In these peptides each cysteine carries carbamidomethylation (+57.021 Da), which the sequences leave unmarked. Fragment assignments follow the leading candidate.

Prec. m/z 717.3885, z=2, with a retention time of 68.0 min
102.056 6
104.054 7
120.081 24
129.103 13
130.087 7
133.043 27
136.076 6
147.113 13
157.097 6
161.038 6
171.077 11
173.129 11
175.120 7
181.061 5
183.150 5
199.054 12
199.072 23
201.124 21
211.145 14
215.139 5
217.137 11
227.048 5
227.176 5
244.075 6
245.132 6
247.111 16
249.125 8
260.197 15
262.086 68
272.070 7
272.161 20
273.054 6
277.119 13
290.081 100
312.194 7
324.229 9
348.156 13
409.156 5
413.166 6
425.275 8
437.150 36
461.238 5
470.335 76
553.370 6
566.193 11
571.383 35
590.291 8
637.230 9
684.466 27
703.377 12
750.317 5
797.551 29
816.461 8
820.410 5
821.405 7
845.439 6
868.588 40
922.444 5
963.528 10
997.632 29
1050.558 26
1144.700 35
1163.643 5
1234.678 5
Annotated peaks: imm. E (102.056) | imm. F (120.081) | y1-H2O (129.103) | y1-NH3 (130.087) | a1 (133.043) | y1 (147.113) | int(PL-CO) (183.150) | int(PL) (211.145) | int(IT) (215.139) | int(LI) (227.176) | int(EF-CO) (249.125) | y2 (260.197) | a2 (262.086) | b2-H2O (272.070) | int(EF) (277.119) | b2 (290.081) | int(ITP) (312.194) | int(PLI) (324.229) | int(FEA) (348.156) | a3 (409.156) | int(LITP) (425.275) | b3 (437.150) | int(FEAL) (461.238) | y4 (470.335) | y5-H2O (553.370) | b4 (566.193) | y5 (571.383) | b5 (637.230) | y6 (684.466) | b6 (750.317) | y7 (797.551) | y8 (868.588) | y9 (997.632) | y10 (1144.700)
Shortlist: {"CEFEALITPLIK": "99%"}
PTMs: only the fixed ones
Elemental formula: C66H108N14O19S
Calculated monoisotopic mass: 1432.7636 Da
Intensity explained: 71%
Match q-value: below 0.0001
From protein: Chaperone protein HscA (hscA, Q7N228)
Protein positions: 298-309
Protein's organism: Photorhabdus laumondii
Observed mass: 1432.762 Da
Residues whose order the peaks leave open: C1-E2, P9-L10

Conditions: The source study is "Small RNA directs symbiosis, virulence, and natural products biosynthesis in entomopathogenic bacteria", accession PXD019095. Sampled organism(s): Photorhabdus laumondii. Cell pellets lysed in deoxycholate buffer, reduced with TCEP, alkylated with chloroacetamide, trypsin digested, desalted on C18 spin columns; nanoLC C18 30 min gradient on Q Exactive Plus, label-free quantification. For digestion, trypsin was used.